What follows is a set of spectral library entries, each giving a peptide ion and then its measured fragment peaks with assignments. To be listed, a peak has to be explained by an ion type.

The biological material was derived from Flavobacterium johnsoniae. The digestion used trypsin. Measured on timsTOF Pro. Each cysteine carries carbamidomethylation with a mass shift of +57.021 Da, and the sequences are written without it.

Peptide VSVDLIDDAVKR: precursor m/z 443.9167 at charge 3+
229.120 : 3 (internal-DL)
352.191 : 5 (y6++)
402.284 : 9 (y3+)
473.323 : 12 (y4+)
522.790 : 7 (y9++)
570.336 : 3 (y5-H2O+)
588.350 : 21 (y5+)
686.349 : 8 (y6-NH3+)
703.371 : 100 (y6+)
798.451 : 4 (y7-H2O+)
816.459 : 78 (y7+)
1027.532 : 3 (b10+)
1044.574 : 37 (y9+)
Probability correct: 99%

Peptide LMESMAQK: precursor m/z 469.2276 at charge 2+
217.136 : 3 (a2+)
245.128 : 3 (b2+)
275.170 : 3 (y2+)
346.208 : 14 (y3+)
348.121 : 8 (internal-MES)
374.174 : 3 (b3+)
418.177 : 3 (internal-SMAQ)
419.161 : 7 (internal-ESMA)
477.247 : 6 (y4+)
564.281 : 35 (y5+)
675.306 : 14 (y6-H2O+)
693.323 : 100 (y6+)
824.361 : 61 (y7+)
Probability correct: 99%

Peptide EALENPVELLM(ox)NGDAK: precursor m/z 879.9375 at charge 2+
314.168 : 16 (b3+)
425.203 : 8 (b4-H2O+)
443.211 : 15 (b4+)
504.242 : 15 (y5+)
539.245 : 18 (b5-H2O+)
557.255 : 20 (b5+)
637.280 : 9 (b6-NH3+)
651.278 : 20 (y6+)
700.362 : 10 (y7-CH4SO+)
764.365 : 21 (y7+)
864.412 : 10 (b8-H2O+)
871.421 : 13 (parent-NH3++)
877.440 : 19 (y8+)
1006.499 : 32 (y9+)
1105.558 : 35 (y10+)
1202.601 : 100 (y11+)
1316.662 : 18 (y12+)
1317.665 : 26 (y12+ isotope)
1758.856 : 75 (parent+)
Probability correct: 99%

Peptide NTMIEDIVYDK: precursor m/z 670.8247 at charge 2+
262.139 : 7 (y2+)
347.140 : 14 (b3+)
425.202 : 32 (y3+)
457.229 : 6 (internal-EDIV)
460.227 : 5 (b4+)
471.247 : 5 (internal-IEDI)
489.199 : 6 (internal-MIED)
524.269 : 25 (y4+)
572.242 : 4 (b5-NH3+)
589.266 : 6 (b5+)
637.356 : 14 (y5+)
661.819 : 11 (parent-H2O++)
686.286 : 5 (b6-H2O+)
704.292 : 5 (b6+)
752.381 : 30 (y6+)
799.367 : 9 (b7-H2O+)
863.420 : 5 (y7-H2O+)
881.427 : 100 (y7+)
994.515 : 67 (y8+)
1125.552 : 67 (y9+)
1226.594 : 18 (y10+)
Probability correct: 99%